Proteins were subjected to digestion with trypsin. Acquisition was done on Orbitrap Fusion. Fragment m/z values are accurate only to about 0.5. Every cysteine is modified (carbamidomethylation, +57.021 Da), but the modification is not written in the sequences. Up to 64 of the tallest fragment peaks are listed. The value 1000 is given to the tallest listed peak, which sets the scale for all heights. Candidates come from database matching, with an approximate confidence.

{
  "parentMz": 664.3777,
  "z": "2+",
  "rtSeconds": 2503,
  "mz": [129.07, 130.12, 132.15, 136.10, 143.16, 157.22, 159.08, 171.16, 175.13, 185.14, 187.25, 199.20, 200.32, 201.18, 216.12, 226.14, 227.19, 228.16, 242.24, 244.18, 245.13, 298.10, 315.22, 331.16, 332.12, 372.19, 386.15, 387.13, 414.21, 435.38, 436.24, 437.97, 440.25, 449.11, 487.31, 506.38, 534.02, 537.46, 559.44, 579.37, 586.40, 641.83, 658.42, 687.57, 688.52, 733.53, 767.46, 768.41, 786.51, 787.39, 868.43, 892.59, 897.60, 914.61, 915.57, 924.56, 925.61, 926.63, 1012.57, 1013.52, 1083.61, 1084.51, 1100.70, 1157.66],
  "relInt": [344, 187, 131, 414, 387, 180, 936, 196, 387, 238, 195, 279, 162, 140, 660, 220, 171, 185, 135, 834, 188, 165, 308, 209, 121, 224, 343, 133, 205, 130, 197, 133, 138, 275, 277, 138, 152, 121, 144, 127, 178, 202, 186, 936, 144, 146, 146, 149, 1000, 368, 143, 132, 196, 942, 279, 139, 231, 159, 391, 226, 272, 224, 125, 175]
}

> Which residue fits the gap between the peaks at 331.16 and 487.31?
The gap is 156.15, which matches arginine (R), residue mass 156.10.

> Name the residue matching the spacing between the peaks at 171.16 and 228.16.
A difference of 57.00 is observed; it matches glycine (G), residue mass 57.02.

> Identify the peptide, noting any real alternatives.
GLGWQVTVRPSK
Reliability: very likely, 90%
Alternatives: GLGWQVTVRSPK (long shot, 10%)

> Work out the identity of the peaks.
mz,ion
129.07,y1-18
143.16,a2
159.08,immonium W
171.16,b2
228.16,b3
331.16,y3
414.21,b4
487.31,y4
579.37,y10^2
586.40,y5
687.57,y6
688.52,y6 13C
786.51,y7
787.39,y7 13C
897.60,y8-17
914.61,y8
915.57,y8 13C
1083.61,y9-17
1084.51,y9-17 13C
1100.70,y9
1157.66,y10

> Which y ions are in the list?
y3, y4, y5, y6, y7, y8, y9 and y10.

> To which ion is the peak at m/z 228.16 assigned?
The peak at m/z 228.16 is the ion b3, which here means the first 3 residues (GLG), charge 1+.